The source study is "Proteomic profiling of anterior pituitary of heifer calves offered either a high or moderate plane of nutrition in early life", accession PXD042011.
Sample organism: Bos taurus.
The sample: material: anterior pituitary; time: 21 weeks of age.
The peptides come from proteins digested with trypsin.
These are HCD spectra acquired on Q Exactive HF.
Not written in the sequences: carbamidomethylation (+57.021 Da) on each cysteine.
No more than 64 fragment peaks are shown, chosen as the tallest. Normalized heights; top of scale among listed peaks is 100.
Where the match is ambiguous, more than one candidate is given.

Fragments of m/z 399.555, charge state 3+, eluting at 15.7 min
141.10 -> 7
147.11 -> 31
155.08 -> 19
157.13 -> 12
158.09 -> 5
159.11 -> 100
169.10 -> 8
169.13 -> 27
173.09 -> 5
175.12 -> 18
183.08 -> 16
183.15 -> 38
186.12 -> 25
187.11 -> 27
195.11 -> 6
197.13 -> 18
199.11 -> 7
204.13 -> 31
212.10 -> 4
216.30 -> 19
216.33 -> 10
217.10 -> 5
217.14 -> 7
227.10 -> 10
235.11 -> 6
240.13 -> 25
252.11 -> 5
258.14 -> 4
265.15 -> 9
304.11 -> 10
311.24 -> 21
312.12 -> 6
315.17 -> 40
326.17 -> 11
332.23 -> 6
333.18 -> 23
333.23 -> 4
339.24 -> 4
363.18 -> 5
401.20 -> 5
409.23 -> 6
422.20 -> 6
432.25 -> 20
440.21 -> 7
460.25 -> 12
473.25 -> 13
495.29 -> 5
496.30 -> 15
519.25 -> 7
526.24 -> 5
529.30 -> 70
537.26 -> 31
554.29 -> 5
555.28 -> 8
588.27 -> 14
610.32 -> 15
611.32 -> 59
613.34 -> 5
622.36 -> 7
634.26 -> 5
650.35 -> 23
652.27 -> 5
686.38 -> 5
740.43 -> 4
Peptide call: EAEKPIPVEGK (99%)
Molecular formula: C53H89N13O18 | Theoretical neutral mass: 1195.6449 Da | Share of listed intensity explained: 39% | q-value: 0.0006 | From protein: Reticulon (RTN1, E1BP30) | Measured neutral mass: 1195.643 Da
Peak identities: 147.11 -> y1, 204.13 -> y2, 333.18 -> y3, 432.25 -> y4, 529.30 -> y5, 265.15 -> y5++, 555.28 -> b5, 186.12 -> y2-H2O, 187.11 -> y2-NH3, 315.17 -> y3-H2O, 183.08 -> b2-H2O, 312.12 -> b3-H2O, 440.21 -> b4-H2O, 537.26 -> b5-H2O, 650.35 -> b6-H2O, 326.17 -> b6-NH3++, 173.09 -> a2, 339.24 -> int KPI